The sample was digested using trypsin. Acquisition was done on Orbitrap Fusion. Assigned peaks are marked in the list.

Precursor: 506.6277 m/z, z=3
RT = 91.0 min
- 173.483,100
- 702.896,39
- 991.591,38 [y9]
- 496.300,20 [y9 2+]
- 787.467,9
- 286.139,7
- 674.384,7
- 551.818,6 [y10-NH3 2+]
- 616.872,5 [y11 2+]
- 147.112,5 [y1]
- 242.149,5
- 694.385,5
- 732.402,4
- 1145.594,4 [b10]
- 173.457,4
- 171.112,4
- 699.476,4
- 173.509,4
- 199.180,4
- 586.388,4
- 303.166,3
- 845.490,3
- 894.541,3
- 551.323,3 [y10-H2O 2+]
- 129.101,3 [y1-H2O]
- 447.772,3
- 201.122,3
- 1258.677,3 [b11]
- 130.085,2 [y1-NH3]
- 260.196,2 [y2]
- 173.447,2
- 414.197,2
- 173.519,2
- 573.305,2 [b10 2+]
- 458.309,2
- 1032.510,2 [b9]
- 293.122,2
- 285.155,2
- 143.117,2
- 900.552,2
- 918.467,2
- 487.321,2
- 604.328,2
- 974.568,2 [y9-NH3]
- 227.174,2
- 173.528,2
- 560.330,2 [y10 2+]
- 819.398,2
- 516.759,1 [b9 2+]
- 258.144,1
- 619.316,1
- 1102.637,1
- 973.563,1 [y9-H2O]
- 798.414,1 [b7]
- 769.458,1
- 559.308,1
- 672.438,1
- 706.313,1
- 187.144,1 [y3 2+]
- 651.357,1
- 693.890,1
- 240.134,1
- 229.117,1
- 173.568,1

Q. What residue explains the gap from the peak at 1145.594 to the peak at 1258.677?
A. The peaks are 113.083 apart, matching leucine or isoleucine (L/I) with residue mass 113.084.

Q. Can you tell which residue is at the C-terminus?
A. It is lysine (K).

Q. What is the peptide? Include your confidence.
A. ERLQSSPAYLLLK (prob. 99%)

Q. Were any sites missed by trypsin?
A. Missed sites: 1, after R2.

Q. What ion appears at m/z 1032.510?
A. m/z 1032.510 is due to b9, that is, the first 9 residues (ERLQSSPAY), charge 1+.